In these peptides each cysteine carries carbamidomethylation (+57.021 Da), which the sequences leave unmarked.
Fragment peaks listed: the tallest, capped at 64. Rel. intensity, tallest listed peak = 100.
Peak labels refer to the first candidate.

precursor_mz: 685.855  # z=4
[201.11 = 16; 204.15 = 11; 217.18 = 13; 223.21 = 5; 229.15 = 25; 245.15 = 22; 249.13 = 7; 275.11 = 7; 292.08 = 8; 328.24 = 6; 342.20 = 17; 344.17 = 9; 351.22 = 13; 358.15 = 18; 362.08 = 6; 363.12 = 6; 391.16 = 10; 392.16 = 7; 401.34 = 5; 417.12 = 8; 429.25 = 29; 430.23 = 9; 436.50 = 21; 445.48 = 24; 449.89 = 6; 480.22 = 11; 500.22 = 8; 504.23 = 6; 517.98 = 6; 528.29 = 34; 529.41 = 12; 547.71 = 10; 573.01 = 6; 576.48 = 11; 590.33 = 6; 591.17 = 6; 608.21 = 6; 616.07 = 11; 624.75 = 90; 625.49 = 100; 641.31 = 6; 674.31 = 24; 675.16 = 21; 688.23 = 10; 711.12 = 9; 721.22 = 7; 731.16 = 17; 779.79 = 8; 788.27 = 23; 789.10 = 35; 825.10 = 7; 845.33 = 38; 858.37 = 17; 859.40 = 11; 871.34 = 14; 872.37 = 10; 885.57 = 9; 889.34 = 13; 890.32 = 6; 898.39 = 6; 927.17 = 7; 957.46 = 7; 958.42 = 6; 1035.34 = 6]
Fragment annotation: y2 +GK at 204.15; y3 +F at 351.22; y4 +E at 480.22; y5 +Q at 608.21; y7 +HL at 858.37; y8 +V at 957.46; y10²⁺ +GH at 576.48; y11²⁺ +P at 624.75; y13²⁺ +IV at 731.16; y14²⁺ +D at 788.27; y15²⁺ +I at 845.33; b2 +PF at 245.15; b3 +I at 358.15; b4 +A at 429.25; b5 +V at 528.29; b6 +C at 688.23; b8 +NS at 889.34; y5-H2O at 590.33; b8-H2O at 871.34; b9-NH3 at 1035.34; a2 at 217.18; y12²⁺ or b18³⁺ at 674.31; b4+i at 430.23; b5+i at 529.41; y7+i at 859.40; b8+i at 890.32; y8+i at 958.42
Call: PFIAVCNSYIDIVPGHVHLQEFGK [near certain, 99%]
Formula: C127H190N32O34S
Monoisotopic mass: 2739.3843 Da
Matched intensity: 50%
Backbone bonds with an ion: 17 of 23
Protein's organism: Bacillus subtilis
Order not shown by the fragments: P1-F2, N7-S8, I12-V13, G15-H16, H18-L19, G23-K24

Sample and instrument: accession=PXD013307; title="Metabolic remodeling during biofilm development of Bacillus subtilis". The sample derives from Bacillus subtilis subsp. subtilis NCIB 3610 = ATCC 6051 = DSM 10. Experimental condition: strain: NCIB 3610; material: pellicle biofilm cells; time: 32 h. Digestion protease: trypsin. Dissociation method: HCD. Expect fragment mass errors of up to 0.5 m/z.